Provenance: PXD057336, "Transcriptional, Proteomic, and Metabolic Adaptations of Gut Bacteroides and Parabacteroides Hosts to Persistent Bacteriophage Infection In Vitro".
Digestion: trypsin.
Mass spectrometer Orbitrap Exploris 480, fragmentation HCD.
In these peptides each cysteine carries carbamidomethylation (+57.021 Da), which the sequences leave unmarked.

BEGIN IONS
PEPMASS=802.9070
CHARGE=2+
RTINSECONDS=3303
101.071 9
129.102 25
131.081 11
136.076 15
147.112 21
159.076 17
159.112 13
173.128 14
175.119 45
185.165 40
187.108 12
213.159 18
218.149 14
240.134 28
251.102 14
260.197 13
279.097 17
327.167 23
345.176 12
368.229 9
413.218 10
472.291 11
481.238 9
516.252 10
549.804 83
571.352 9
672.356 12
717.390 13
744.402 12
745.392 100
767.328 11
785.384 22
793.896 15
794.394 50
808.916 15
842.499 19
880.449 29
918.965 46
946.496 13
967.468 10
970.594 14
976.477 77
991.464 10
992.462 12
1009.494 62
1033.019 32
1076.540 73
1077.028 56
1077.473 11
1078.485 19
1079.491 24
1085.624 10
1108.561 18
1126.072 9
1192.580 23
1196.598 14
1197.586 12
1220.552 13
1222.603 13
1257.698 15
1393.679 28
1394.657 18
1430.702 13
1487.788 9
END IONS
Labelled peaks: 101.071 imm(Q) | 136.076 imm(Y) | 175.119 y(1) | 251.102 a(2) | 279.097 b(2) | 368.229 y(3)-NH3 | 472.291 y(4) | 549.804 y(9) 2+ | 571.352 y(5) | 745.392 y(12) 2+ | 793.896 precursor-H2O 2+ | 794.394 precursor-NH3 2+ | 1196.598 y(10)-NH3 | 1220.552 b(10) | 1430.702 b(12)
Sequence: DYIDQNREVSPLR
Conf.: high, 99%
Competing matches: none found
Formula: C68H109N21O24; Error: +2.5 ppm; Explained intensity: 29%; Bond coverage: 7 of 12; Neutral mass: 1603.799 Da
Further peaks fit a co-eluting peptide: ASVSIDGYETETADKPKVEEIK (3+), giving 147.112 y(1) | 159.076 b(2) | 260.197 y(2) | 345.176 b(4) | 842.499 y(7) | 970.594 y(8) | 1085.624 y(9) | 1257.698 y(11) | 1487.788 y(13)